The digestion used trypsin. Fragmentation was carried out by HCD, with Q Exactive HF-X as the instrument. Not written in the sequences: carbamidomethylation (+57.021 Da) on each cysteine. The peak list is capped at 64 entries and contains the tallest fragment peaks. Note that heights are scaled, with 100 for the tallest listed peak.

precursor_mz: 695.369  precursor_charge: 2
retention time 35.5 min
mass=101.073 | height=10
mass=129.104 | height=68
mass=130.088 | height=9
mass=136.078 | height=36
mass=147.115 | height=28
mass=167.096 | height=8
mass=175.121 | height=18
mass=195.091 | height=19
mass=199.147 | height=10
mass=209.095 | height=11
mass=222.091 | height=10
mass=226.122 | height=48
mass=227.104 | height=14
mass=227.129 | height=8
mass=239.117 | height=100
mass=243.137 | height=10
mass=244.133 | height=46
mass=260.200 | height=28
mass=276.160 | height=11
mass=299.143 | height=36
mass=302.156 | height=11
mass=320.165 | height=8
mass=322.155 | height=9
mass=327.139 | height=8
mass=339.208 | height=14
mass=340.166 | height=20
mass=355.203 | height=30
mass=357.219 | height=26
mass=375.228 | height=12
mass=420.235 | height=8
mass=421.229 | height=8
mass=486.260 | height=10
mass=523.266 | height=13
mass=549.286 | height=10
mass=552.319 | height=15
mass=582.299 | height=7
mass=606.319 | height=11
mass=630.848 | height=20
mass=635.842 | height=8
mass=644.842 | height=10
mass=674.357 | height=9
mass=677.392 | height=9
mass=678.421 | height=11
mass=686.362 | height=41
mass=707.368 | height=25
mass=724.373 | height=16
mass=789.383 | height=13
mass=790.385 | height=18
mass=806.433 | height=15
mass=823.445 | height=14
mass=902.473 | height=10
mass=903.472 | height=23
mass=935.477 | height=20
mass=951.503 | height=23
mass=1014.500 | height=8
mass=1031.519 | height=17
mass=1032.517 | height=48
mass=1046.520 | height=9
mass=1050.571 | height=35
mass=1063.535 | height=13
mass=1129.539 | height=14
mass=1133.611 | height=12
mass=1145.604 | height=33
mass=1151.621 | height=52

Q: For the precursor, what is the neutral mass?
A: With 1.00728 as the proton mass, (m/z − 1.00728) × 2 = 1388.723 Da.

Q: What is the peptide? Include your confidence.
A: THTVQVGDTLYR, firm, 99%

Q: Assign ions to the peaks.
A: [(239.12, "b2"), (1151.62, "y10"), (686.36, "precursor-H2O++"), (136.08, "Imm-Y"), (1050.57, "y9"), (951.50, "y8"), (340.17, "b3"), (175.12, "y1"), (724.37, "y6"), (552.32, "y4"), (823.45, "y7"), (1133.61, "y10-H2O"), (644.84, "y11++"), (101.07, "Imm-Q"), (549.29, "b5-H2O"), (322.16, "b3-H2O"), (635.84, "y11-H2O++"), (421.23, "b4-H2O")]
Likely co-fragmented peptide: YYQEVTGDSLSK, charge 2, m/z 695.34; its peaks: y1 147.12, b2 327.14, y6 606.32, y7 707.37, y8 806.43, y9 935.48, y10 1063.54